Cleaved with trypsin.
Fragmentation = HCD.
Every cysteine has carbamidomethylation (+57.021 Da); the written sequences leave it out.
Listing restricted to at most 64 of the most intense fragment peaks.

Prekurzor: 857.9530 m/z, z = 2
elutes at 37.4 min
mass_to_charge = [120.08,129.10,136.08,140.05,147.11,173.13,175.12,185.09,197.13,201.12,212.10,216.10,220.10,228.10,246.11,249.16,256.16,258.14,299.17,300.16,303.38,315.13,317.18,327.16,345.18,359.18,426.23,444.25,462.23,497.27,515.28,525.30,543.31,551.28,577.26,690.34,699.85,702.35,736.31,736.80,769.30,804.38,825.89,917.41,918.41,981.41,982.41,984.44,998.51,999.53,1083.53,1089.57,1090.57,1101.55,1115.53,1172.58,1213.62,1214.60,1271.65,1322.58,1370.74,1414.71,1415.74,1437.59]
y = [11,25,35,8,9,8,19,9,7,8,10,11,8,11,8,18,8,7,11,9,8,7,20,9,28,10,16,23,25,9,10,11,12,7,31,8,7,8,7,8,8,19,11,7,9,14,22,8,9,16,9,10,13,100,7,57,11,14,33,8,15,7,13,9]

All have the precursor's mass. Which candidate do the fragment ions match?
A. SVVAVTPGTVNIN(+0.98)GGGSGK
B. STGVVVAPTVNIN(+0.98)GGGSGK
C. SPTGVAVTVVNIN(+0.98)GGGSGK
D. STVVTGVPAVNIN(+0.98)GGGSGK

The peptide is STGVVVAPTVNIN(+0.98)GGGSGK (B). b and y ion matches: 5 for A, 14 for B, 6 for C and 5 for D.

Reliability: 99%
Peak identities:
| m/z | ion |
|---|---|
| 147.11 | y1 |
| 462.23 | y6 |
| 577.26 | y7 |
| 690.34 | y8 |
| 804.38 | y9 |
| 1101.55 | y12 |
| 551.28 | y12^2 |
| 1172.58 | y13 |
| 1271.65 | y14 |
| 1370.74 | y15 |
| 246.11 | b3 |
| 345.18 | b4 |
| 444.25 | b5 |
| 543.31 | b6 |
| 129.10 | y1-18 |
| 1083.53 | y12-18 |
| 228.10 | b3-18 |
| 327.16 | b4-18 |
| 426.23 | b5-18 |
| 525.30 | b6-18 |
| 317.18 | a4 |
| 173.13 | TV-28 internal |
| 201.12 | TV internal |
| 256.16 | GVV internal |
| 258.14 | TGV internal |